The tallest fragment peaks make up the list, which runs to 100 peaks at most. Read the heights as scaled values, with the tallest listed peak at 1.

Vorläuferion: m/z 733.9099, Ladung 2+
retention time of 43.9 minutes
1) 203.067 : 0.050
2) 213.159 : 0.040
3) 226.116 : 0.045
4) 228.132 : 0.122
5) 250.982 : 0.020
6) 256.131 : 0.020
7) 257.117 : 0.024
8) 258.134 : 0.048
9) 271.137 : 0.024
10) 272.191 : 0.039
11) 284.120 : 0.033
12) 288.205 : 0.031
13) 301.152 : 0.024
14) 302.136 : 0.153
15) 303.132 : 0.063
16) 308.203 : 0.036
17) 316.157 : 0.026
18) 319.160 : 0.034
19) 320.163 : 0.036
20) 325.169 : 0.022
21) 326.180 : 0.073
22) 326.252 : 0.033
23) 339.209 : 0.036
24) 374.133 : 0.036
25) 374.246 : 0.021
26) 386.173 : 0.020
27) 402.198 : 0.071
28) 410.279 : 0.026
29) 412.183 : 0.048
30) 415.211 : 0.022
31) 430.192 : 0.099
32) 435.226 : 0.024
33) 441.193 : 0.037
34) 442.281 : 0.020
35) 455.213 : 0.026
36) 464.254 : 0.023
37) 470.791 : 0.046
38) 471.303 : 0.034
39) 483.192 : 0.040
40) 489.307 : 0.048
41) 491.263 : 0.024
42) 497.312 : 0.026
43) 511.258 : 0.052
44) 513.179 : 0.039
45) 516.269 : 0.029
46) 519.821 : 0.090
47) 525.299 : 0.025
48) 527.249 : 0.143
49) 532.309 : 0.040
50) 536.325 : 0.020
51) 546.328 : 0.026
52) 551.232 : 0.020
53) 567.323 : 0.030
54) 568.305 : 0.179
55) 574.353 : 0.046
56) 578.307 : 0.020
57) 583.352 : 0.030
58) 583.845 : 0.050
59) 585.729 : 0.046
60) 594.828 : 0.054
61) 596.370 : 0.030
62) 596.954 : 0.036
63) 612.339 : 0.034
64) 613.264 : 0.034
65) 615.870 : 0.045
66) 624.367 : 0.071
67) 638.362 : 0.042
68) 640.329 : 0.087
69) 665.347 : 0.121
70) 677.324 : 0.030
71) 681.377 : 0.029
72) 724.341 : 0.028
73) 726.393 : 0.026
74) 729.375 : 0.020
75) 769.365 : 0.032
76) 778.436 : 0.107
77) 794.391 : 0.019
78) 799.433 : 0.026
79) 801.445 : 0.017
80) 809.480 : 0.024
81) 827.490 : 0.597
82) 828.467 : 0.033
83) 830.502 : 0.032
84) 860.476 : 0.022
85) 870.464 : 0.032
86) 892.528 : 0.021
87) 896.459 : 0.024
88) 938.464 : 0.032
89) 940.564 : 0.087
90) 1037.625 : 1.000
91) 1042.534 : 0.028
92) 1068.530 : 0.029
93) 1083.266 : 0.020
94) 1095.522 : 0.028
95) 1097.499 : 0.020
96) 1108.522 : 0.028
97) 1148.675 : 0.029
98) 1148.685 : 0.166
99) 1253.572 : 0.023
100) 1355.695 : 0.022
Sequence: SDVQPIPLDEILK
Match probability: 90%
Other candidates: none in contention
Calculated mass: 1465.8028 Da | Precursor mass error: +1.7 ppm | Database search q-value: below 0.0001 | Protein match: Transcriptional regulator, ArsR family (BruAb2_0330, Q579C3) | Taxon: Brucella abortus | Measured neutral mass: 1465.805 Da | Residues whose order the peaks leave open: S1-D2, P7-K13
Peak annotations:
m/z 203.07: b2
m/z 284.12: b3-H2O
m/z 302.14: b3
m/z 402.20: a4
m/z 412.18: b4-H2O
m/z 430.19: b4
m/z 455.21: int. PLDE
m/z 470.79: y8²⁺
m/z 527.25: b5
m/z 583.35: y10²⁺
m/z 612.34: a6
m/z 624.37: y11-NH3²⁺
m/z 640.33: b6
m/z 681.38: y12-H2O²⁺
m/z 809.48: y7-H2O
m/z 827.49: y7
m/z 940.56: y8
m/z 1037.63: y9
m/z 1148.68: y10-NH3

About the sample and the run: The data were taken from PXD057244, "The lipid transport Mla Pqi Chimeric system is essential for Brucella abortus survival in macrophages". The sample originates from Brucella abortus. The sample: material: cell lysate; extract: Strep-tag affinity pull-down of MpcA (MagStrep XT beads). Protein digestion was performed with trypsin. Measured on timsTOF Pro.